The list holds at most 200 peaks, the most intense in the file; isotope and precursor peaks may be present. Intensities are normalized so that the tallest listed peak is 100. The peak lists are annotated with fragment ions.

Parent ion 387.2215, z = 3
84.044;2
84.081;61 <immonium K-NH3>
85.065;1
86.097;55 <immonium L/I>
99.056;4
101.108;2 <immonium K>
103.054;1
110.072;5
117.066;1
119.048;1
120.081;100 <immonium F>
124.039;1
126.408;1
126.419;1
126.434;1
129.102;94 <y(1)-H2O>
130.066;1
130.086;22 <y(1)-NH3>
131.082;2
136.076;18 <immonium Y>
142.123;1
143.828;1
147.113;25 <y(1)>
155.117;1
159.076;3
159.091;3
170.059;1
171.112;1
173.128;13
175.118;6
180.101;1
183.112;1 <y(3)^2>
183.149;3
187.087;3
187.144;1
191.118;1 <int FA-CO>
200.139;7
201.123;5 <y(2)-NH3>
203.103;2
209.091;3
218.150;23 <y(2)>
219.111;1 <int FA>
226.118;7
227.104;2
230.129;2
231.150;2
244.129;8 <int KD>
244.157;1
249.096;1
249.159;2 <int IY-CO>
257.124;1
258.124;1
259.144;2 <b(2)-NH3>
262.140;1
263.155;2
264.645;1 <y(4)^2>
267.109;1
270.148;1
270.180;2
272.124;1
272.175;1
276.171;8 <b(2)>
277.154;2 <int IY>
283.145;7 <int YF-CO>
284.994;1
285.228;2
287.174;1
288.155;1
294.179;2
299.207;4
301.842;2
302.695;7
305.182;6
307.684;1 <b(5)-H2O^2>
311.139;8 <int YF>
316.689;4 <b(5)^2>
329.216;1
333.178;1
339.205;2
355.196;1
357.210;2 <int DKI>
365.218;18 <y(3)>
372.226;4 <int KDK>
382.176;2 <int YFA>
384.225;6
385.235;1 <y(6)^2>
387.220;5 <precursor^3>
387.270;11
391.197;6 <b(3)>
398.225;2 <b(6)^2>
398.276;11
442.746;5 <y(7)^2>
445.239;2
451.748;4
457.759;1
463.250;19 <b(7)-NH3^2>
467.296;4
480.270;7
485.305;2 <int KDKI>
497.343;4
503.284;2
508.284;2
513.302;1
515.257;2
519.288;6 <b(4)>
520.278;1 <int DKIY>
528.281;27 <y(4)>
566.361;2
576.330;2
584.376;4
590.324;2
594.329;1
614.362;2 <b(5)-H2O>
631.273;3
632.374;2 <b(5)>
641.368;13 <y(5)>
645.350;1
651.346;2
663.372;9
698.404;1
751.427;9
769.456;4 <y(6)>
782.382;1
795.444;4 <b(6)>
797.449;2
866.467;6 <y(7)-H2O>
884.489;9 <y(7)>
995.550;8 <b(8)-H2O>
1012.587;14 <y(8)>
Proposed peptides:
1. FKDKIYFAK [99%]
Modifications: none
Share of listed intensity explained: 73%
Backbone bonds with an ion: 8 of 8
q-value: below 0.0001
Species: Sordaria macrospora
Precursor neutral mass: 1158.643 Da
Residues the ladder does not order: none
Apparently also in the isolation window: KAVVVSLSAGTK (3+), giving b(2) 200.139, b(3) 299.207, y(3) 305.182, b(4) 398.276, b(5) 497.343, b(6) 584.376

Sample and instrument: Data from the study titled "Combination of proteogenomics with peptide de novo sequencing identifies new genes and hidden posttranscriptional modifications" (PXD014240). The sample was sourced from Sordaria macrospora. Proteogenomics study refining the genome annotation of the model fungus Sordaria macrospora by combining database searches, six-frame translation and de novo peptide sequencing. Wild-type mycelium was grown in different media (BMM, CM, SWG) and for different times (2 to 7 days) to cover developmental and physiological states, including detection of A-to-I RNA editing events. Sample conditions: strain: R19027 (wild type); genotype: wild type; genome: PRJNA391581; material: mycelium; time: 7 days; medium: BMM liquid medium; method: trypsin digestion, pH 8. The peptides result from digestion with trypsin.